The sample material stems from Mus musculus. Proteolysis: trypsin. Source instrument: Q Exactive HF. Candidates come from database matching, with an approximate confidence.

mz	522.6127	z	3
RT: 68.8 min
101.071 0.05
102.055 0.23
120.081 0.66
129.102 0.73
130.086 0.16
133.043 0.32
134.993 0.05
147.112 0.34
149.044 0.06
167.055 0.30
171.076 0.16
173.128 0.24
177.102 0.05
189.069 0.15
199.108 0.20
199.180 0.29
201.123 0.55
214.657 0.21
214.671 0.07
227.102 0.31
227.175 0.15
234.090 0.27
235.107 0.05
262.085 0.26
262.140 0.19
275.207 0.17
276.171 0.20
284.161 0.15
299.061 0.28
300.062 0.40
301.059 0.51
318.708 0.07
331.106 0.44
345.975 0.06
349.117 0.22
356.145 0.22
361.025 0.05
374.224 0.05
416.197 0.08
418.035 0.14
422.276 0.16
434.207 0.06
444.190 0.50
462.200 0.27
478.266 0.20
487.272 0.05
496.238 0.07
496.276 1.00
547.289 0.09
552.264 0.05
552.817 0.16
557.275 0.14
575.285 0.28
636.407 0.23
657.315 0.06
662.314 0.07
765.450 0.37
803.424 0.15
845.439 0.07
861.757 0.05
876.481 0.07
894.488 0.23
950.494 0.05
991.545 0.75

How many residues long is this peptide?
Length: 13 residues.

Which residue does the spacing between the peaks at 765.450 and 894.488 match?
They sit 129.038 apart, and that matches glutamate (E) (residue mass 129.043).

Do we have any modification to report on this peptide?
Yes, it has carbamidomethylation on C1.

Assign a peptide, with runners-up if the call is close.
C[Carbamidomethyl]TSLLPEELTFKK, probability 99%

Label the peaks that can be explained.
- 102.055: E immonium
- 120.081: F immonium
- 129.102: y1-H2O
- 130.086: y1-NH3
- 133.043: a1
- 147.112: y1
- 173.128: int. SL-CO
- 199.108: int. PE-CO
- 199.180: int. LL-CO
- 201.123: int. SL
- 227.102: int. PE
- 227.175: int. LL
- 234.090: a2
- 262.085: b2
- 275.207: y2
- 276.171: int. FK
- 318.708: y5++
- 331.106: b3-H2O
- 349.117: b3
- 356.145: int. PEE
- 374.224: y6-H2O++
- 422.276: y3
- 434.207: a4
- 444.190: b4-H2O
- 462.200: b4
- 487.272: y8-H2O++
- 496.276: y8++
- 547.289: a5
- 552.817: y9++
- 557.275: b5-H2O
- 575.285: b5
- 636.407: y5
- 765.450: y6
- 876.481: y7-H2O
- 894.488: y7
- 991.545: y8

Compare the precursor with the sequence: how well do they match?
The m/z should be 522.6130 in theory, so the error is -0.5 ppm.

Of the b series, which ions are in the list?
b2, b3, b4 and b5.

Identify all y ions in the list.
y1, y2, y3, y5, y6, y7, y8 and y9.

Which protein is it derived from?
Pseudouridylate synthase TRUB1 (Trub1, Q8C0D0), residues 295 to 307.